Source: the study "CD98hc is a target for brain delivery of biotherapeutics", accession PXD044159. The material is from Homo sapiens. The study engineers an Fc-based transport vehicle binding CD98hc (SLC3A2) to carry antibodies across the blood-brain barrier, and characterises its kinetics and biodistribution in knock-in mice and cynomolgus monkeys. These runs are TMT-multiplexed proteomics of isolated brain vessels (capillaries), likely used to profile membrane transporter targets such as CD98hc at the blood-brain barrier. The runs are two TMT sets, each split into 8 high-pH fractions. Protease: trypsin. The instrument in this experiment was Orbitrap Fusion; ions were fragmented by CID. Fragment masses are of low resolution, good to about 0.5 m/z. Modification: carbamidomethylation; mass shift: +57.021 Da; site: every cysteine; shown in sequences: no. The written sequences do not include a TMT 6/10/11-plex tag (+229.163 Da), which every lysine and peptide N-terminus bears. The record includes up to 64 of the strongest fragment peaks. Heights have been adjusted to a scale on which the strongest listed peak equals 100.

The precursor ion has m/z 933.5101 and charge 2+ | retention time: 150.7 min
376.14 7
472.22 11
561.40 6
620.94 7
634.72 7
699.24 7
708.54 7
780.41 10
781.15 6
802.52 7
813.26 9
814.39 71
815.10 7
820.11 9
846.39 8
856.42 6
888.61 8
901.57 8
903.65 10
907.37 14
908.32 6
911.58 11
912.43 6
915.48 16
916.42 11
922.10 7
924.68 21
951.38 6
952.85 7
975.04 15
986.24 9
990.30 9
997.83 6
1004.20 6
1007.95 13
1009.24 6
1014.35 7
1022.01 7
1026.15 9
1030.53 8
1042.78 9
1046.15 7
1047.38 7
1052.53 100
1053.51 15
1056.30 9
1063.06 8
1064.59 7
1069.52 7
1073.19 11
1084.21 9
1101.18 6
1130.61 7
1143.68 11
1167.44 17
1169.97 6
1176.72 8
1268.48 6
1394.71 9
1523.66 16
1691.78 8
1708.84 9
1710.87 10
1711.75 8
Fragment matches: 802.52 [y6] | 915.48 [y7 +L] | 1052.53 [y8 +H] | 1167.44 [y9 +D] | 1394.71 [y11 +NI] | 1523.66 [y12 +E] | 472.22 [b2 +IE] | 814.39 [b5 +NID] | 951.38 [b6 +H] | 1064.59 [b7 +L] | 561.40 [b8^2 +G] | 1691.78 [b12] | 846.39 [b12^2] | 924.68 [precursor-H2O^2] | 916.42 [y7 M+1] | 1053.51 [y8 M+1]
Match: IENIDHLGFFIYR (prob. 0.99)
Mass error: +1.0 ppm
Explained intensity: 45%
Backbone bonds with an ion: 8 of 12
Source protein: Integral membrane protein 2B (ITM2B, Q9Y287)
Location: 209-221
Observed mass: 1865.006 Da
Order taken from the database: N3-I4, F9-Y12